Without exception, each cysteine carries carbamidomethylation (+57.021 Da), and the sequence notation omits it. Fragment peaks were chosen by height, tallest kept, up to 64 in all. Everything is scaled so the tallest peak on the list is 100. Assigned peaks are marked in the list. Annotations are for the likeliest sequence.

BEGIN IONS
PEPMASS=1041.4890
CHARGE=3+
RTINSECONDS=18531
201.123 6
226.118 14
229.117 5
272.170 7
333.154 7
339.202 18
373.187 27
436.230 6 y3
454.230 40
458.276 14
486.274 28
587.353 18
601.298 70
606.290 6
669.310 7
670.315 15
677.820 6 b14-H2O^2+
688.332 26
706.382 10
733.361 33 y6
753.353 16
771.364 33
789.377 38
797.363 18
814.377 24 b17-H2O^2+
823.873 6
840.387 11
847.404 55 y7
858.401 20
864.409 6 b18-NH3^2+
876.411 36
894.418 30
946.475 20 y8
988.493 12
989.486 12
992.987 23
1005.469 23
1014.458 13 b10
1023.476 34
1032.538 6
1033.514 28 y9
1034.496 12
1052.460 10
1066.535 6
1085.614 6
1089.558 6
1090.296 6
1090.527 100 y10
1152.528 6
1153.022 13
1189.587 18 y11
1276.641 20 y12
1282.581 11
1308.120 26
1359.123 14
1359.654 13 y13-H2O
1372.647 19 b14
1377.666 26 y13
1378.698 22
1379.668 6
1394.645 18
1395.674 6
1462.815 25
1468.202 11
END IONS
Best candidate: TEQGGAHFSVSSLAEGSVTSVGSVNPAENFR at M+1, 90%
Modified residues: none
Calculated monoisotopic mass: 3120.4748 Da
Matched intensity: 32%
Taxon: Homo sapiens
Order not shown by the fragments: T1-V10, S11-A14, E15-V18, P26-E28, N29-R31

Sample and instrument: This sample is of Homo sapiens origin. Human cell lysate tryptic digest; online SCX (homemade column, salt steps 5–500 mM plus flow-through) to trap to 50 cm EASY-Spray C18 RP UHPLC, or 1D RP gradients 45–600 min; Q Exactive DDA. Sample details: material: cell lysate tryptic digest; method: 1D RP UHPLC-MS/MS, 600 min gradient. The proteins were cleaved with trypsin. Fragmentation was done with HCD.